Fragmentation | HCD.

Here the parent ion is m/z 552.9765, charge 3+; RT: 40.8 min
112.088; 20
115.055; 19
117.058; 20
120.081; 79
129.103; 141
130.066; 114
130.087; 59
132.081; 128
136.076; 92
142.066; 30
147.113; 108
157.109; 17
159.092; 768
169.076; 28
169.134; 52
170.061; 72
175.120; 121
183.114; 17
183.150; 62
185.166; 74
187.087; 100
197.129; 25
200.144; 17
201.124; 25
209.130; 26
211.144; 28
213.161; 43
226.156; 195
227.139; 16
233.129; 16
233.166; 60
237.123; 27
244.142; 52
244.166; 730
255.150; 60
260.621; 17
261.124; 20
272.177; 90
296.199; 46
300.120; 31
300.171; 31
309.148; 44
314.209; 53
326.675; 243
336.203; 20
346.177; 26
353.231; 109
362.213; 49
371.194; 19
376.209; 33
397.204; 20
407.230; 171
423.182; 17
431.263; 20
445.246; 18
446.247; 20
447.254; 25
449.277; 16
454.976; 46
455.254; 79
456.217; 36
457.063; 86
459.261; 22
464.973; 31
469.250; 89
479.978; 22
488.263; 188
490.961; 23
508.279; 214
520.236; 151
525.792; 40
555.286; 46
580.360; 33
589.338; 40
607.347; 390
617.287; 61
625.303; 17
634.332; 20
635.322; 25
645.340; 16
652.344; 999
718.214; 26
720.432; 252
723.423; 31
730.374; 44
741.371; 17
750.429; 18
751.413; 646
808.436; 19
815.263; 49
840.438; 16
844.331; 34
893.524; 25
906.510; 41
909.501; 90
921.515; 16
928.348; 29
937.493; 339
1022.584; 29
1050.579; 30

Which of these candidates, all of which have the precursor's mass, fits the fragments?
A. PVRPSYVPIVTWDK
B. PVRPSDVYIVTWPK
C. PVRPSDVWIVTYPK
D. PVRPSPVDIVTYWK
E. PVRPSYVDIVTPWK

Chosen: C (PVRPSDVWIVTYPK).

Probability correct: 99%
Peak assignments: 112.088 (R-NH3 immonium), 129.103 (y1-H2O+), 130.087 (y1-NH3+), 136.076 (Y immonium), 147.113 (y1+), 159.092 (W immonium), 169.134 (a2+), 183.114 (internal VT-H2O), 185.166 (internal IV-CO), 197.129 (b2+), 201.124 (internal VT), 213.161 (internal IV), 226.156 (y2-H2O+), 227.139 (y2-NH3+), 233.129 (internal YP-CO), 244.166 (y2+), 261.124 (internal YP), 272.177 (internal WI-CO), 296.199 (internal IVT-H2O), 300.120 (internal PSD), 300.171 (internal WI), 314.209 (internal IVT), 326.675 (b6++), 336.203 (b3-NH3+), 353.231 (b3+), 376.209 (b7++), 407.230 (y3+), 445.246 (y7-NH3++), 469.250 (b8++), 508.279 (y4+), 525.792 (b9++), 589.338 (y5-H2O+), 607.347 (y5+), 634.332 (b6-H2O+), 635.322 (b6-NH3+), 652.344 (b6+), 720.432 (y6+), 723.423 (a7+), 751.413 (b7+), 906.510 (y7+), 909.501 (a8+), 937.493 (b8+), 1022.584 (a9+), 1050.579 (b9+)